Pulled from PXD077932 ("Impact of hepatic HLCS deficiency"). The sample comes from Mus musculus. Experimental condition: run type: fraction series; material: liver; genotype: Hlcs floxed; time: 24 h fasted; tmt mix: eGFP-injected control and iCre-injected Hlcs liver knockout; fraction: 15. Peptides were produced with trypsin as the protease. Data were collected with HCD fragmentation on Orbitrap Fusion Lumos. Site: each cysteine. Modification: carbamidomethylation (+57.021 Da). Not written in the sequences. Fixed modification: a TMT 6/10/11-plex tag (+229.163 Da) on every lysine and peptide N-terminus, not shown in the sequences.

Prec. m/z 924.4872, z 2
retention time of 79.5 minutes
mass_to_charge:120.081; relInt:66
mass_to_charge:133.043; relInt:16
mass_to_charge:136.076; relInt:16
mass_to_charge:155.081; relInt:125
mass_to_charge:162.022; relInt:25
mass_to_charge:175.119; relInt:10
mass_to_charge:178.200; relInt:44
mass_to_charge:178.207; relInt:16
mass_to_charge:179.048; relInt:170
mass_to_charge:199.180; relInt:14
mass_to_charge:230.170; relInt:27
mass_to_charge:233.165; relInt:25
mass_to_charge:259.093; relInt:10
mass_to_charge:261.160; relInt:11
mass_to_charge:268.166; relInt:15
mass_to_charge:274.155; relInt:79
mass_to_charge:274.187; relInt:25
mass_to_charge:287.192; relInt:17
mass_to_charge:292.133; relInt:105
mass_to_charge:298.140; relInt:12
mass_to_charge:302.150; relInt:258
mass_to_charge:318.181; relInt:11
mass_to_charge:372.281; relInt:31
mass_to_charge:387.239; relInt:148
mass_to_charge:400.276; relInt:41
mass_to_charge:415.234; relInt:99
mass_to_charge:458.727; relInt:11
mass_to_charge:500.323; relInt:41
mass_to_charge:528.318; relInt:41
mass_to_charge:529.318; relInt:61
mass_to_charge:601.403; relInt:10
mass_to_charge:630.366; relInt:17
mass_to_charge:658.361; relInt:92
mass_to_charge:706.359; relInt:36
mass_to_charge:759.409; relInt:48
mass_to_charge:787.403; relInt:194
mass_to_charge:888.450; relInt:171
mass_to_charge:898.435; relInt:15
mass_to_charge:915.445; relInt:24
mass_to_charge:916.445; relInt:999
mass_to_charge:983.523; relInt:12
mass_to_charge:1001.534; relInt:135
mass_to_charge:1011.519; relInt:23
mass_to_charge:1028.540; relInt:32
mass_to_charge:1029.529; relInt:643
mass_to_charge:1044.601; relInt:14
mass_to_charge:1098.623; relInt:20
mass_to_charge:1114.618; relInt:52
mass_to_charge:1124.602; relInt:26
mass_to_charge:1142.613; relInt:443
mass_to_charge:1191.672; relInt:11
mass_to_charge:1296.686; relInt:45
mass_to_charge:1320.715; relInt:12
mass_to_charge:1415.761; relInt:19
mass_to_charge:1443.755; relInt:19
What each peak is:
- 179.048: y1
- 292.133: y2
- 706.359: y6
- 287.192: b1
- 400.276: b2
- 529.318: b3
- 658.361: b4
- 787.403: b5
- 916.445: b6
- 1029.529: b7
- 1142.613: b8
- 1296.686: b10
- 1443.755: b11
- 898.435: b6-H2O
- 1011.519: b7-H2O
- 1124.602: b8-H2O
- 372.281: a2
- 630.366: a4
- 759.409: a5
- 888.450: a6
- 1001.534: a7
- 1114.618: a8
- 1415.761: a11
- 155.081: internal PG
- 233.165: internal FI-CO
- 259.093: internal EE
- 261.160: internal FI
- 268.166: internal LPG
- 302.150: internal PGF
- 318.181: internal GFI
- 415.234: internal LPGF
- 528.318: internal PGFIL
- 120.081: immonium F
- 133.043: immonium C(cam)
- 230.170: tag ion
ID: GIEEEEILPGFILC
Match confidence: 99%
Modifications: only the fixed ones; Molecular formula: C81[13C]4H135N16[15N]O26S; Theoretical neutral mass: 1846.9589 Da; Intensity explained: 88%; Bonds covered: 12 of 13; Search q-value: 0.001; Specificity: one end was not made by the enzyme; Stretches of unproven order: P9-G10